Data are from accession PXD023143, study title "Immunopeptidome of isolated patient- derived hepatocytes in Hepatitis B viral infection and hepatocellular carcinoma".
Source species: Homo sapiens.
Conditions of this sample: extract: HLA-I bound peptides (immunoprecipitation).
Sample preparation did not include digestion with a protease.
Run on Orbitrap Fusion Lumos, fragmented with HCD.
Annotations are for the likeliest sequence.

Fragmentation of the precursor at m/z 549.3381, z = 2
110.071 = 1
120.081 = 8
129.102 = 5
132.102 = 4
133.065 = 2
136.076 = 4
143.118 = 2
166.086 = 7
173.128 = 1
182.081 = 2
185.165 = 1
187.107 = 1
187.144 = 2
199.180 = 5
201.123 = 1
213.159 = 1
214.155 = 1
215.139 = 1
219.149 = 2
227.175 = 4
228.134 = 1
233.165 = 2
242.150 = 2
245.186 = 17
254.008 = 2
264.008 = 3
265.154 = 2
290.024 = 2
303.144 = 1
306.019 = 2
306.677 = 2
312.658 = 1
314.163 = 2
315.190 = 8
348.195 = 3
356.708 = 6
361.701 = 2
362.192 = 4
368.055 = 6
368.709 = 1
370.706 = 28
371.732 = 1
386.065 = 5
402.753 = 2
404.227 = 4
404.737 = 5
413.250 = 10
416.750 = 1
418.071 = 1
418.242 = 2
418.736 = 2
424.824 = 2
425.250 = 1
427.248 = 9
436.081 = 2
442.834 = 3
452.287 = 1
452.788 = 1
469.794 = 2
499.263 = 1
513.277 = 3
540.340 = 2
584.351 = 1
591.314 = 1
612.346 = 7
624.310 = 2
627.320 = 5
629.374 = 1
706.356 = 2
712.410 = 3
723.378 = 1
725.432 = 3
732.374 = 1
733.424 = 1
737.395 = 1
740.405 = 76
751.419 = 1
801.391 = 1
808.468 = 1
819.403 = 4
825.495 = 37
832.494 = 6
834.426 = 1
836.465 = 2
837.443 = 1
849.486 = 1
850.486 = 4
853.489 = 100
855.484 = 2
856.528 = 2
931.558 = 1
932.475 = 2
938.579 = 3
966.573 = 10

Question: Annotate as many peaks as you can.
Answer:
132.102 y_1 +L
245.186 y_2 +I
856.528 y_7
242.150 b_2 +LQ
513.277 b_4 +RD
612.346 b_5 +V
306.677 b_5(2+)
740.405 b_6 +Q
370.706 b_6(2+)
853.489 b_7 +I
427.248 b_7(2+)
966.573 b_8 +I
227.175 y_2-H2O
723.378 b_6-NH3
361.701 b_6-H2O(2+)
362.192 b_6-NH3(2+)
836.465 b_7-NH3
418.242 b_7-H2O(2+)
418.736 b_7-NH3(2+)
214.155 a_2
584.351 a_5
712.410 a_6
825.495 a_7
938.579 a_8
228.134 internal-VQ
499.263 internal-QRDV

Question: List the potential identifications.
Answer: LQRDVQIIL (99%)

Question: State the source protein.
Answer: Staphylococcal nuclease domain-containing protein 1 (SND1, Q7KZF4), residues 257 to 265.

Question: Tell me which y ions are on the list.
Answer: y1, y2 and y7.